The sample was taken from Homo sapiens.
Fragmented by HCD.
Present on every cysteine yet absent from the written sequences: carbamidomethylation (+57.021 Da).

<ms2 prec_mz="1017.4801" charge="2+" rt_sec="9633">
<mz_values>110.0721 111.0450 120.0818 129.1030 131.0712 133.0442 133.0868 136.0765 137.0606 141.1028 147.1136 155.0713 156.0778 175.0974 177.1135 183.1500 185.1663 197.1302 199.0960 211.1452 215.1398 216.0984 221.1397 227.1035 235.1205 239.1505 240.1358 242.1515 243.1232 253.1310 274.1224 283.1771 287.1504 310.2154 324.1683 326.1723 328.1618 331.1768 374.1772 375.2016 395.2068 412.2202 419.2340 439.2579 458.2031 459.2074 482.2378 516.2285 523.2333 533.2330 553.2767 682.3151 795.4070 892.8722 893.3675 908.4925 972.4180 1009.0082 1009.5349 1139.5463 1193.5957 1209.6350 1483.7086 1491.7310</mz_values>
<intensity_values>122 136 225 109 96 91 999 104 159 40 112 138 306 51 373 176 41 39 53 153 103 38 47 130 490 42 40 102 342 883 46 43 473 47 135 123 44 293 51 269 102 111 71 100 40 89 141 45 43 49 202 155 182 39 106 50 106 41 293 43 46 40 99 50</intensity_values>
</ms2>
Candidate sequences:
1) MTGGGFGGCTVTLLEASAAPH (0.99)
Mods: only the fixed ones
Error: +5.4 ppm
Share of listed intensity explained: 36%
From protein: Galactokinase (GALK1, P51570)
Protein's organism: Homo sapiens
Observed mass: 2032.946 Da
Assignments: 110.0721 = H immonium, 120.0818 = F immonium, 133.0442 = C(cam) immonium, 156.0778 = y_1, 216.0984 = internal-TGG, 235.1205 = y_2-H2O, 240.1358 = internal-AAP, 253.1310 = y_2, 324.1683 = y_3, 395.2068 = y_4, 482.2378 = y_5, 553.2767 = y_6, 682.3151 = y_7, 795.4070 = y_8, 908.4925 = y_9, 1009.5349 = y_10